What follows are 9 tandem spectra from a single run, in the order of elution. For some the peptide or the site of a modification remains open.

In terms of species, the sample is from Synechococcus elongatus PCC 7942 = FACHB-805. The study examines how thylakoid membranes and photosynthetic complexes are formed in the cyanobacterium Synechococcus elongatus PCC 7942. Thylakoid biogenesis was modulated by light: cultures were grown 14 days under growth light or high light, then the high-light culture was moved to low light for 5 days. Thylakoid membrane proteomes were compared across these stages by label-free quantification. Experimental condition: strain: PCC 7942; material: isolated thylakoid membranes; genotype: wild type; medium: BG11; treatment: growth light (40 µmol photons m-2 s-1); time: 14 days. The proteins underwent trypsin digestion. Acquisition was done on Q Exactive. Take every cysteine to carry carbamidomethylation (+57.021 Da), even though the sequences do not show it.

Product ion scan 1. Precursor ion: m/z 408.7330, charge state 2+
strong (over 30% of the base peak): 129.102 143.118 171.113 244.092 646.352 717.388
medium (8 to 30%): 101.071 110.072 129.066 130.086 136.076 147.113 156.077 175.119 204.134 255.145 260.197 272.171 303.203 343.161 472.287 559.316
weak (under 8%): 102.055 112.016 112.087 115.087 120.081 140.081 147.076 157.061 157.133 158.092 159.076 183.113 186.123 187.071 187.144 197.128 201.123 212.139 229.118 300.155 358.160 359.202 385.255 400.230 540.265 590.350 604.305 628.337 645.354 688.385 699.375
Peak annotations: 175.12: y1 | 272.17: y2 | 385.26: y3 | 472.29: y4 | 559.32: y5 | 646.35: y6 | 717.39: y7 | 171.11: b2 | 158.09: y1-NH3 | 255.15: y2-NH3 | 628.34: y6-H2O | 699.38: y7-H2O | 143.12: a2 | 159.08: int(AS) | 183.11: int(SL-H2O) | 201.12: int(SL) | 112.09: immonium R-NH3
Match: VASSSLPR
Assignment confidence: 0.99
PTMs: none | Calculated mass: 815.4501 Da | Protein's organism: Synechococcus elongatus

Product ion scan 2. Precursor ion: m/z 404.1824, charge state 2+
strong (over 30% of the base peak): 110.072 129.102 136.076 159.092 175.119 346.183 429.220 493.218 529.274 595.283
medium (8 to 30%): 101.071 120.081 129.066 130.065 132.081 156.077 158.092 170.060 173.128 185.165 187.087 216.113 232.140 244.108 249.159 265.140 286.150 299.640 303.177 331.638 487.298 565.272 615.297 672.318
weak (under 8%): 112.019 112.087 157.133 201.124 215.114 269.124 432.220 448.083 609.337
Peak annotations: 175.12: y1 | 232.14: y2 | 346.18: y3 | 493.22: y4 | 129.07: b2 | 158.09: y1-NH3 | 215.11: y2-NH3 | 429.22: y4-CH4SO | 615.30: y5-CH4SO | 331.64: y5-NH3++ | 672.32: y6-CH4SO | 101.07: a2 | 112.09: immonium R-NH3 | 159.09: immonium W
Match: AGWM[Oxidation]NGR
Assignment confidence: 0.85
PTMs: oxidation on M4 | Calculated mass: 806.3494 Da | Protein's organism: Synechococcus elongatus

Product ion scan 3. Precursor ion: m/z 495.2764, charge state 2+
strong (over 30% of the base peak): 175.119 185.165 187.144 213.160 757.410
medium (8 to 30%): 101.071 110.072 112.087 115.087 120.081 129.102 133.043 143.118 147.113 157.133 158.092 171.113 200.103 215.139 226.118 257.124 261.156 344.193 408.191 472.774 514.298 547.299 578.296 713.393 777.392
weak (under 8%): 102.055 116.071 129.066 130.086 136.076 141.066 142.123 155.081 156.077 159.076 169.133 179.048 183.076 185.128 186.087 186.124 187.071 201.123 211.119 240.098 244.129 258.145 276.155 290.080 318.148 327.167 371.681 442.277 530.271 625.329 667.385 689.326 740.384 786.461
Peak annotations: 147.11: y1 | 261.16: y2 | 408.19: y3 | 578.30: y5 | 777.39: y7 | 213.16: b2 | 129.10: y1-H2O | 130.09: y1-NH3 | 244.13: y2-NH3 | 344.19: y3-CH4SO | 514.30: y5-CH4SO | 689.33: y6-NH3 | 713.39: y7-CH4SO | 185.17: a2 | 257.12: int(AQG) | 318.15: int(GLM[Oxidation]) | 101.07: immonium Q
Match: LVAQGLM[Oxidation]NK
Assignment confidence: 0.85
PTMs: oxidation on M7 | Calculated mass: 988.5376 Da | Protein's organism: Synechococcus elongatus

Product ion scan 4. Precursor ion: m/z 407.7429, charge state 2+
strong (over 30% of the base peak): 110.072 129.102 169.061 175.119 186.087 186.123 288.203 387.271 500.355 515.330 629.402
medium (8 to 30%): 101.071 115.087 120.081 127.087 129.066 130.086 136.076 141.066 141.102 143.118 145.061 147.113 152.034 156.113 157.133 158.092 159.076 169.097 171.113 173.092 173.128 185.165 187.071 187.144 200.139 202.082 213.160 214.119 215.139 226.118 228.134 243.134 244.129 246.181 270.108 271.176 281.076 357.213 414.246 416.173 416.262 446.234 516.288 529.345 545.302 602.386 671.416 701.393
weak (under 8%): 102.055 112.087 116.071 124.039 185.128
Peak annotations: 175.12: y1 | 288.20: y2 | 387.27: y3 | 500.36: y4 | 629.40: y5 | 186.09: b2 | 271.18: y2-NH3 | 169.06: b2-NH3 | 158.09: a2 | 101.07: immonium Q | 102.06: immonium E | 112.09: immonium R-NH3
Match: GQELVLR
Assignment confidence: 0.90
PTMs: none | Calculated mass: 813.4709 Da | Protein's organism: Synechococcus elongatus

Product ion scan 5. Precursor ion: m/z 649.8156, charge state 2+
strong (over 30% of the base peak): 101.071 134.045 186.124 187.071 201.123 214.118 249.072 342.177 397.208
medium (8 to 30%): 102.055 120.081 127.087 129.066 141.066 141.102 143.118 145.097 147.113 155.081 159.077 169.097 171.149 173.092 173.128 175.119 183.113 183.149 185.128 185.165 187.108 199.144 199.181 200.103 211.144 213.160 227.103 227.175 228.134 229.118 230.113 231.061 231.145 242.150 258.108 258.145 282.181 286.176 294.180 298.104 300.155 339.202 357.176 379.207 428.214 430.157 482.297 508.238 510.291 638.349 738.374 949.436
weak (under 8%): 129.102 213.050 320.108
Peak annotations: 134.05: y1 | 249.07: y2 | 320.11: y3 | 214.12: b2 | 342.18: b3 | 738.37: b7 | 231.06: y2-H2O | 430.16: y4-H2O | 186.12: a2 | 282.18: int(PLA) | 300.16: int(LAD) | 339.20: int(QPL) | 357.18: int(DLQ) | 397.21: int(PLAD) | 428.21: int(ADLQ) | 510.29: int(PLADL) | 638.35: int(PLADLQ) | 101.07: immonium Q
Match: NVQPLADLQADD
Assignment confidence: 0.90
PTMs: none | Calculated mass: 1297.6150 Da | Protein's organism: Synechococcus elongatus

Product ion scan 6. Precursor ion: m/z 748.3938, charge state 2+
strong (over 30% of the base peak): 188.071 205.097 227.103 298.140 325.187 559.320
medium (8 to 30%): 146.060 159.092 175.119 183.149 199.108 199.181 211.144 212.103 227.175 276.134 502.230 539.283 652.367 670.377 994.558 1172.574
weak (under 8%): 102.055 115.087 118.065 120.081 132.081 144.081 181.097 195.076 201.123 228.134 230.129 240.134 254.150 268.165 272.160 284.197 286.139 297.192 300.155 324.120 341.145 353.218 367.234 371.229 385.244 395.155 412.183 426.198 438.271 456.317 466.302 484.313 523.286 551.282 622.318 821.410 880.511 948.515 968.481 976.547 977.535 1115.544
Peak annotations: none
Match: no reliable match

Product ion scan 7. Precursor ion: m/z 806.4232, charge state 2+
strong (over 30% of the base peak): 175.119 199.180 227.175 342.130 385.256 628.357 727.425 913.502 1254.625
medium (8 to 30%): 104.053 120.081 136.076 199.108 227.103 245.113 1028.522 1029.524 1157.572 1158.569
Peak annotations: 175.12: y1 | 385.26: y3 | 628.36: y5 | 727.43: y6 | 913.50: y7 | 1028.52: y8 | 1157.57: y9 | 1254.63: y10 | 227.18: b2 | 199.18: a2 | 199.11: int(PE-CO) | 227.10: int(PE) | 342.13: int(PED) | 104.05: immonium M | 1029.52: y8 iso1 | 1158.57: y9 iso1
Match: ILMPEDWVGWPLR
Assignment confidence: 0.99
PTMs: none | Calculated mass: 1610.8279 Da

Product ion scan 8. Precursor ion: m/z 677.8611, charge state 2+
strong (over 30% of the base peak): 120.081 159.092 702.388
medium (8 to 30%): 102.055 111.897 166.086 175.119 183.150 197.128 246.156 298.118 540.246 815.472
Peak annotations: 175.12: y1 | 246.16: y2 | 702.39: y6 | 815.47: y7 | 540.25: b4 | 197.13: a2 | 102.06: immonium E | 159.09: immonium W
Match: [Gln->pyro-Glu]-QLEWLSQQLAR
Assignment confidence: 0.80

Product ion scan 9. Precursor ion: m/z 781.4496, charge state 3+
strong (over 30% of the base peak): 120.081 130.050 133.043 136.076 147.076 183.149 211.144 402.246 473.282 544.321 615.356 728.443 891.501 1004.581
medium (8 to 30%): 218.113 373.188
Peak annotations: 402.25: y4 | 473.28: y5 | 544.32: y6 | 615.36: y7 | 728.44: y8 | 891.50: y9 | 1004.58: y10 | 373.19: b3 | 183.15: int(PL-CO) | 211.14: int(PL) | 133.04: immonium C(cam) | 136.08: immonium Y
Match: VLCIGTGGLGSPLLLYLAAAGIGR
Assignment confidence: 0.90
PTMs: only the fixed ones | Calculated mass: 2341.3192 Da